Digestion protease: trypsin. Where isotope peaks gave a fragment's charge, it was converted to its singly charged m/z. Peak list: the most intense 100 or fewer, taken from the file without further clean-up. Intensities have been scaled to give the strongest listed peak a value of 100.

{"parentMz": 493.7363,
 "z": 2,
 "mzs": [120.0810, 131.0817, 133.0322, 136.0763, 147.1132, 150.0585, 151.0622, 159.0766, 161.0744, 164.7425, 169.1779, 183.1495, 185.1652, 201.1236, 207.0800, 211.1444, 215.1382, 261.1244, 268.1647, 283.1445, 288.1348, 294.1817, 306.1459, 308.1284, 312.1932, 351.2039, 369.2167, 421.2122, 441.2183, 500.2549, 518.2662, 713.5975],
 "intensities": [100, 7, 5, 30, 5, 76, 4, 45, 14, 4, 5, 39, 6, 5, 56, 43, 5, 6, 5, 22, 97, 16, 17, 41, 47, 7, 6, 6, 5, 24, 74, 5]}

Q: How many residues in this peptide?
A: Number of residues: 9.

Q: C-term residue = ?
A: That is methionine (M).

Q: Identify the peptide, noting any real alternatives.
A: GTFYPLTGM [99%]

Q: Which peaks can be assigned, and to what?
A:
- 150.0585: y1
- 207.0800: y2
- 308.1284: y3
- 421.2122: y4
- 518.2662: y5
- 159.0766: b2
- 306.1459: b3
- 500.2549: y5-H2O
- 288.1348: b3-H2O
- 131.0817: a2
- 183.1495: int(PL-CO)
- 211.1444: int(PL)
- 215.1382: int(LT)
- 261.1244: int(YP)
- 294.1817: int(PLT-H2O)
- 312.1932: int(PLT)
- 369.2167: int(PLTG)
- 120.0810: F immonium
- 136.0763: Y immonium
- 151.0622: y1 isotope

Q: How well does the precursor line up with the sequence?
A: Calculation gives m/z 493.7362, hence an error of +0.1 ppm.

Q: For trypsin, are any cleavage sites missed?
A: It has none.